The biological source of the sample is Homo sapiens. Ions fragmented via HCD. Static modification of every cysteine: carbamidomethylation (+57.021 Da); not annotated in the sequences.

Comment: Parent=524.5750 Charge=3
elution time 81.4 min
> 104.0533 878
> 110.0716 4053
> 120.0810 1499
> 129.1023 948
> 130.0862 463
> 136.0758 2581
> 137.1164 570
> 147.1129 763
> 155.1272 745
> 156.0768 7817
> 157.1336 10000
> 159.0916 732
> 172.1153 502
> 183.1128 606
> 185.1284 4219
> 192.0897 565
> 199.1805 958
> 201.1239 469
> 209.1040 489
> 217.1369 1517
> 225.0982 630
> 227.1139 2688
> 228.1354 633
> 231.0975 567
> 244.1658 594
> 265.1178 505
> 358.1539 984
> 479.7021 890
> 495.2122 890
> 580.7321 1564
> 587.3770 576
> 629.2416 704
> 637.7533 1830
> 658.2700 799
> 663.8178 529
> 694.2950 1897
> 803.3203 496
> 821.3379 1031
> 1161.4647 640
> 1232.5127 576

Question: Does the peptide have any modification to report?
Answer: Yes, this peptide has deamidation on N5.

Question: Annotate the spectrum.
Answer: 156.08 is y1 +H, 227.11 is y2 +A, 358.15 is y3 +M, 495.21 is y4 +H, 658.27 is y5 +Y, 821.34 is y6 +Y, 479.70 is y7 2+ +H, 580.73 is y9 2+ +N(deam)S, 637.75 is y10 2+ +N, 694.30 is y11 2+ +L, 185.13 is b2 +AL, 209.10 is y2-H2O, 629.24 is y10-NH3 2+, 157.13 is a2, 225.10 is SH internal, 228.14 is LN internal, 104.05 is immonium M, 110.07 is immonium H, 136.08 is immonium Y

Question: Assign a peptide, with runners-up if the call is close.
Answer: ALLNN(deam)SHYYHMAH, probable, 95%

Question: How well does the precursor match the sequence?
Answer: Theoretical m/z = 524.5735, thus error = +2.8 ppm.

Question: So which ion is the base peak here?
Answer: What appears at m/z 157.1336 is a2, namely the first 2 residues (AL), charge 1+, minus CO.

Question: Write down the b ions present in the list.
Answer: b2.